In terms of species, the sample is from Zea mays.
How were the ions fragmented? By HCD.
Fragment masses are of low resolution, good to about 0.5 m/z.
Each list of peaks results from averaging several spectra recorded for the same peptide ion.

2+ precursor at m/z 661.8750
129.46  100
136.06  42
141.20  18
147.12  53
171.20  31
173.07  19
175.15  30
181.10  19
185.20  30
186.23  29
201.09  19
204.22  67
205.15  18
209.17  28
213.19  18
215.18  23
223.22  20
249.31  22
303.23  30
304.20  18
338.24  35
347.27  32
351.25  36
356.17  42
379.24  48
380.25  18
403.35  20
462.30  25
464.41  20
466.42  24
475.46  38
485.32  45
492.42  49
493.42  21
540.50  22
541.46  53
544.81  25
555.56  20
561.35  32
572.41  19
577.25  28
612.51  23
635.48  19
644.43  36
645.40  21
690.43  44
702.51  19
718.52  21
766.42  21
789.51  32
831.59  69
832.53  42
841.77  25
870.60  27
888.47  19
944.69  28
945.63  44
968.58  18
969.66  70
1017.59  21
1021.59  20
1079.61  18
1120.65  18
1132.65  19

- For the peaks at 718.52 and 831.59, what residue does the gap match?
  Gap of 113.07 observed, consistent with residue mass 113.08 for leucine or isoleucine (L/I).

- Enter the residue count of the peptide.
  The peptide has 13 residues.

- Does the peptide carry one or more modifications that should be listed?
  Modifications to report: none.

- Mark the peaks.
  147.12,y1
204.22,y2
303.23,y3
475.46,y5
718.52,y7
831.59,y8
944.69,y9
541.46,y10++
612.51,y12++
171.20,b2
379.24,b4
492.42,b5
572.41,y6-H2O
464.41,a5
380.25,b4 isotope
493.42,b5 isotope
832.53,y8 isotope

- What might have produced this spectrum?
  VAAHILQDTAVGK
Posterior probability: 99%
Also possible: -

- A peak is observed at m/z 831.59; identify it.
  At m/z 831.59: y8, corresponding to the last 8 residues (LQDTAVGK), charge 1+.

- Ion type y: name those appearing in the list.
  y1, y2, y3, y5, y7, y8, y9, y10 and y12.

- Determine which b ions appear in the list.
  b2, b4 and b5.